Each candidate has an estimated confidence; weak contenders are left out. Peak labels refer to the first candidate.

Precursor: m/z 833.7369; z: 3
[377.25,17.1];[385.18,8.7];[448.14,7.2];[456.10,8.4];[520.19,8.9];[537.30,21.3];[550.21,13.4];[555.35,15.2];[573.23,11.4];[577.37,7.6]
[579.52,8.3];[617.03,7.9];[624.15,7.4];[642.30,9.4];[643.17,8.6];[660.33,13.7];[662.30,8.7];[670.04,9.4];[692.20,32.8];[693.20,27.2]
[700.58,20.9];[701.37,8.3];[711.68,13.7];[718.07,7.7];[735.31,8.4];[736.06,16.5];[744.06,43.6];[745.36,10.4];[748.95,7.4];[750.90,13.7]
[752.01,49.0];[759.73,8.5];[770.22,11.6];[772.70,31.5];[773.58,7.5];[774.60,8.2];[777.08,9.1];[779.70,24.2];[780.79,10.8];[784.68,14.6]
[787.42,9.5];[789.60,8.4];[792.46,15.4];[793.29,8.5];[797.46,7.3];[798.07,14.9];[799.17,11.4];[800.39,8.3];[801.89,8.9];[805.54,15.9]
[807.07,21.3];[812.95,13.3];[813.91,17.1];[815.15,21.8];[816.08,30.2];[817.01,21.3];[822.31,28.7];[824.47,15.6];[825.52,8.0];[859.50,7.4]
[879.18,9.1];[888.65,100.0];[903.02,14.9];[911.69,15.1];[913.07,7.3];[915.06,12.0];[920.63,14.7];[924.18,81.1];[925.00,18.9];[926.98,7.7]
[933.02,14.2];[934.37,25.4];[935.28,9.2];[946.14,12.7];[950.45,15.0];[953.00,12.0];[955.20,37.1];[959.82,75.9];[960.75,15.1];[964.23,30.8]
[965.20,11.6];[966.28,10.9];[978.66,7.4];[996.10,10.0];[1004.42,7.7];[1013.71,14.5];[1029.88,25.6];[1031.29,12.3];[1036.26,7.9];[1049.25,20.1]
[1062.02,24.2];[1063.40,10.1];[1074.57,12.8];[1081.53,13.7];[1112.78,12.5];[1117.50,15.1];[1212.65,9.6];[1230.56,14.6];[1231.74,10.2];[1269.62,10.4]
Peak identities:
| m/z | ion |
|---|---|
| 377.25 | y3 |
| 385.18 | b4-H2O |
| 448.14 | y4 |
| 573.23 | b6 |
| 577.37 | y5 |
| 642.30 | b7-H2O |
| 660.33 | b7 |
| 692.20 | y6 or y12++ |
| 787.42 | y7-H2O |
| 805.54 | y7 |
| 920.63 | y17++ |
| 934.37 | y8 |
| 935.28 | y8 isotope |
| 964.23 | y18++ |
| 1004.42 | y19-H2O++ |
| 1013.71 | y19++ |
| 1049.25 | y20++ |
| 1062.02 | b21++ |
| 1081.53 | y9 |
| 1112.78 | b22++ |
| 1117.50 | b12 |
| 1230.56 | b13 |
| 1231.74 | b13 isotope |
| 1269.62 | y11 |
Call: ETTAAVSGLESAISTFELDEATEK
Assignment confidence: very high
Calculated monoisotopic mass: 2498.1912 Da
Matched intensity: 21%
Backbone bonds with an ion: 13 of 23

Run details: Peptides were produced with trypsin as the protease. Frag. method: CID. Low-resolution MS/MS; allow 0.5 m/z on fragment masses.